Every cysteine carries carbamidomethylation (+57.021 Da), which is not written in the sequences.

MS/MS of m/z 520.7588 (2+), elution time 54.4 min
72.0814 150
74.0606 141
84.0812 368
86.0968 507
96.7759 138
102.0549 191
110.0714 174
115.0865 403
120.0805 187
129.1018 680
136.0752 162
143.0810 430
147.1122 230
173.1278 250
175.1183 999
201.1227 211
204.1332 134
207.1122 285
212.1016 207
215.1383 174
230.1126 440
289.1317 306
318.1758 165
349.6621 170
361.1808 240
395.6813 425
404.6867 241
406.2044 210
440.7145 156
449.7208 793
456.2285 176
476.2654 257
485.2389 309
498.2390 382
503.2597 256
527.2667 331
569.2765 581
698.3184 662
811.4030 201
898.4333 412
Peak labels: 175.1183 is y(1), 361.1808 is y(3), 498.2390 is y(4), 569.2765 is y(5), 698.3184 is y(6), 349.6621 is y(6)++, 811.4030 is y(7), 406.2044 is y(7)++, 898.4333 is y(8), 449.7208 is y(8)++, 485.2389 is y(9)++, 143.0810 is b(2), 230.1126 is b(3), 440.7145 is y(8)-H2O++, 212.1016 is b(3)-H2O, 115.0865 is a(2), 173.1278 is int SL-CO, 201.1227 is int SL, 86.0968 is imm. L/I, 102.0549 is imm. E, 110.0714 is imm. H
Possible identities:
1) AASLEAHADR | 0.99
Modified residues: none
Elemental formula: C42H69N15O16
Precursor mass error: -1.6 ppm
Share of listed intensity explained: 62%
Bonds covered: 8 of 9
Observed mass: 1039.503 Da
Order not shown by the fragments: A8-D9

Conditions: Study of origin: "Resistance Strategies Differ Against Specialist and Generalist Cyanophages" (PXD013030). Recorded for this sample: organism: Synechococcus; treatment: cyanophage infection. Peptides were produced with trypsin as the protease. Precursors were fragmented using HCD; instrument: Q Exactive.